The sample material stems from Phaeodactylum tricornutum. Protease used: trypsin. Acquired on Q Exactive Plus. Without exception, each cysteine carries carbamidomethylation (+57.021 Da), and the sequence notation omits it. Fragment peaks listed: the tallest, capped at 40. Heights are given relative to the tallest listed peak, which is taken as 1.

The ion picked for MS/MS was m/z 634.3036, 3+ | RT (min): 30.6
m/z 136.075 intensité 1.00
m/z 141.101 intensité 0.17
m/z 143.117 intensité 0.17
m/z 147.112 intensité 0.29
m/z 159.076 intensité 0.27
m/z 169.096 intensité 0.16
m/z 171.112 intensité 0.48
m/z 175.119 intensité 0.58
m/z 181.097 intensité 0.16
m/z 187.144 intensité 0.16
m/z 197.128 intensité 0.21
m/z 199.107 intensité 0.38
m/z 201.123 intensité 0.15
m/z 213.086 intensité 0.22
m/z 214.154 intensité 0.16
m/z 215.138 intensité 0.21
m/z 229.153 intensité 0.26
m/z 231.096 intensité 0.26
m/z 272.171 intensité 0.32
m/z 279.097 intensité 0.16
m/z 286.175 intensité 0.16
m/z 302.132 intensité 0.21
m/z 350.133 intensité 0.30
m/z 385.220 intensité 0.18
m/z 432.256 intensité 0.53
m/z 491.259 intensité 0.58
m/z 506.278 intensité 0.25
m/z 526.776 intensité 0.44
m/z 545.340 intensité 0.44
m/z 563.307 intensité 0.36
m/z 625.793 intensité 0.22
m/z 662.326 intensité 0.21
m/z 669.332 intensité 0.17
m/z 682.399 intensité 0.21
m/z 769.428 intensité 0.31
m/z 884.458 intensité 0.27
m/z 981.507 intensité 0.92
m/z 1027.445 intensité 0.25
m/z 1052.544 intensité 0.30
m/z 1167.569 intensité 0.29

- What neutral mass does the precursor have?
  1899.889 Da, where the mass equals 3 times (m/z − 1.00728).

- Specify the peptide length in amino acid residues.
  Its length is 18 residues.

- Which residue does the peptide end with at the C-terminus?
  That is arginine (R).

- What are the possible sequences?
  1. TPTEAAYDAPDSHISVAR	99%

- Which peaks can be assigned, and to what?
  136.075 is immonium Y | 981.507 is y9+ | 491.259 is y9++ | 175.119 is y1+ | 432.256 is y4+ | 171.112 is a2+ | 526.776 is y10++ | 545.340 is y5+ | 199.107 is b2+ | 769.428 is y7+ | 1052.544 is y10+ | 350.133 is int(AYD) | 1167.569 is y11+ | 884.458 is y8+ | 231.096 is int(TE) | 213.086 is int(PD) | 682.399 is y6+ | 302.132 is int(TEA) | 385.220 is y7++ | 141.101 is int(AP-CO) | 169.096 is int(AP) | 279.097 is int(YD) | 181.097 is b2-H2O+ | 201.123 is int(IS)